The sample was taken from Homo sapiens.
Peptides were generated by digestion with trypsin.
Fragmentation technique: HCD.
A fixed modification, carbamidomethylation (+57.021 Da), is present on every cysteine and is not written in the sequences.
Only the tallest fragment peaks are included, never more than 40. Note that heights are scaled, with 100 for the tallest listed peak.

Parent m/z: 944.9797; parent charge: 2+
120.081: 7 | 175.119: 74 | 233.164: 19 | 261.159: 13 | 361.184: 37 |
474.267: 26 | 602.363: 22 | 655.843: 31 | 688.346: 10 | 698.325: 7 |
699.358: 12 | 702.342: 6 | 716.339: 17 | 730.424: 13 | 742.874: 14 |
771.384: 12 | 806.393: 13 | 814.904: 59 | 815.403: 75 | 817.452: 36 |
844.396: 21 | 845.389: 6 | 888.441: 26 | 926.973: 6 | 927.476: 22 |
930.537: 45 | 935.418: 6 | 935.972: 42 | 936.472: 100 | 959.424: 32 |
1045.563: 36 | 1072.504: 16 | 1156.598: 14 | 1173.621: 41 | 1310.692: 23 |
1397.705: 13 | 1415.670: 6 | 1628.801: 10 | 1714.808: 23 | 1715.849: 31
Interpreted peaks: imm(F) = 120.081, y1 = 175.119, a2 = 233.164, b2 = 261.159, y3 = 361.184, y4 = 474.267, y5 = 602.363, y11 2+ = 655.843, a7 = 688.346, b7-H2O = 698.325, y12 2+ = 699.358, b7 = 716.339, y6 = 730.424, y13 2+ = 742.874, y14 2+ = 771.384, y15-NH3 2+ = 806.393, y15 2+ = 814.904, y15 2+ isotope = 815.403, y7 = 817.452, b8 = 844.396, y16 2+ = 888.441, y8 = 930.537, precursor-H2O 2+ = 935.972, precursor-NH3 2+ = 936.472, b9 = 959.424, y9 = 1045.563, b10 = 1072.504, y10-NH3 = 1156.598, y10 = 1173.621, y11 = 1310.692, y12 = 1397.705, b13 = 1415.670, y15 = 1628.801
Proposed sequence: IFSGSSHQDLSQKIADR
P(correct): 0.99
Also possible: none close
Modified residues: none | Elemental formula: C80H129N25O28 | Intensity explained: 90% | Cleavages seen: 15 of 16